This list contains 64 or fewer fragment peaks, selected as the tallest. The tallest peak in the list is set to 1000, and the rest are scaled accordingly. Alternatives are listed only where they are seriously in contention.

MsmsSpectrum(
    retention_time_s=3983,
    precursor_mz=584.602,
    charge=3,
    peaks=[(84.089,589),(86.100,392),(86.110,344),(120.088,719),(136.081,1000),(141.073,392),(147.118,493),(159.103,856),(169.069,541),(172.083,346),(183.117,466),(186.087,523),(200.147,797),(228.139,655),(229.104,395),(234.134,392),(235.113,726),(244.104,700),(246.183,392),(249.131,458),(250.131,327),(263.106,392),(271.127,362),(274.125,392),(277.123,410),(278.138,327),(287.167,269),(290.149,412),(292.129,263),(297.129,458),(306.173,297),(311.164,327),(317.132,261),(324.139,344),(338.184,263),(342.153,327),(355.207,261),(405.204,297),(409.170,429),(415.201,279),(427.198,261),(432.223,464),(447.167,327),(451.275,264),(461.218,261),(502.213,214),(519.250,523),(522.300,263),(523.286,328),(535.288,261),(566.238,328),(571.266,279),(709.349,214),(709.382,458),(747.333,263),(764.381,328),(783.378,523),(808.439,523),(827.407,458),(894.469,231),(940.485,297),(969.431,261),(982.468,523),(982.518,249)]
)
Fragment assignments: {"147.12": "y1+ +K", "432.22": "y4+ +GPM", "519.25": "y5+ +S", "783.38": "y7+ +YT", "263.11": "b2+ +DF", "969.43": "b9+", "415.20": "y4-NH3+", "502.21": "y5-NH3+", "235.11": "a2+"}
Call: DFATGQYSVYTSGPMK
Reliability: high, 90%
Modified residues: none | Chemical formula: C78H114N18O26S | Calculated monoisotopic mass: 1750.7872 Da | Share of listed intensity explained: 15% | Measured neutral mass: 1750.784 Da | Order taken from the database: D1-F2, A3-V9, Y10-T11, G13-M15

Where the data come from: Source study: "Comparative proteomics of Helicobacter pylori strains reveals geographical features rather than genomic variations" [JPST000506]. Conditions of this sample: organism: Helicobacter pylori. Protease: trypsin.